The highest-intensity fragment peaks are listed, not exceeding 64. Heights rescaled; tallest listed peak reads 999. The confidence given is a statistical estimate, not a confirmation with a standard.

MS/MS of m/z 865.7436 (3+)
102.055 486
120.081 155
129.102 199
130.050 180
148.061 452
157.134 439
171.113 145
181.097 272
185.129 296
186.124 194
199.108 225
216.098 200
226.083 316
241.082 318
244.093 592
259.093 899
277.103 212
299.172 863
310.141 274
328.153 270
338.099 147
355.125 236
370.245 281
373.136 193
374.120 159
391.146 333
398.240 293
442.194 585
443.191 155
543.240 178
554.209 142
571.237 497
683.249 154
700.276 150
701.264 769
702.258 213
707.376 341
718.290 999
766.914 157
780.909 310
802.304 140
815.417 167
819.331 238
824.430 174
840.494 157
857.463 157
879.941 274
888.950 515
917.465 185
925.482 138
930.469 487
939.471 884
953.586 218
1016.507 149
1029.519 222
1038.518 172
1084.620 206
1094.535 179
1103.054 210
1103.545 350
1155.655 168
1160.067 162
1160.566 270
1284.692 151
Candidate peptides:
* ALNVGKKEIMAEEFSETPTENEE (very strong)
PTMs: none
Chemical formula: C110H175N27O43S
Theoretical neutral mass: 2594.2058 Da
Share of listed intensity explained: 84%
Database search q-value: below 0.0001
Protein: CBS domain-containing protein (MMP1016, Q6LYH5)
Residues: 391-413
Measured neutral mass: 2594.209 Da
Peak annotations: 102.06 immonium E | 120.08 immonium F | 130.05 y1-H2O | 148.06 y1 | 157.13 a2 | 171.11 TP-CO internal | 181.10 TP-H2O internal | 185.13 b2 | 186.12 GK internal | 199.11 TP internal | 216.10 EN-CO internal | 226.08 EN-H2O internal | 244.09 EN internal | 259.09 y2-H2O | 277.10 y2 | 299.17 b3 | 310.14 ETP-H2O internal | 328.15 ETP internal | 370.25 a4 | 373.14 y3-H2O | 374.12 y3-NH3 | 391.15 y3 | 398.24 b4 | 442.19 PTEN internal | 571.24 PTENE internal | 700.28 y6-H2O | 701.26 y6-NH3 | 707.38 b13^2 | 718.29 y6 | 780.91 b14^2 | 802.30 y7-NH3 | 815.42 b15-H2O^2 | 819.33 y7 | 824.43 b15^2 | 840.49 b8 | 879.94 b16-H2O^2 | 888.95 b16^2 | 930.47 b17-H2O^2 | 939.47 b17^2 | 953.59 b9 | 1029.52 b19-H2O^2 | 1038.52 b19^2 | 1084.62 b10 | 1094.54 b20-NH3^2 | 1155.66 b11 | 1160.07 b21^2 | 1160.57 b21^2 isotope | 1284.69 b12

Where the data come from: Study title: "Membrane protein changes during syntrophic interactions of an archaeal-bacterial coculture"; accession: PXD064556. Species in the dataset: Nitratidesulfovibrio vulgaris str. Hildenborough and Methanococcus maripaludis S2. Sample details: treatment: monoculture; material: whole cells; medium: CCMA medium, anaerobic, 37 °C; time: stationary phase. The proteins had been digested by trypsin. Acquisition details: instrument Orbitrap Exploris 480, fragmentation HCD.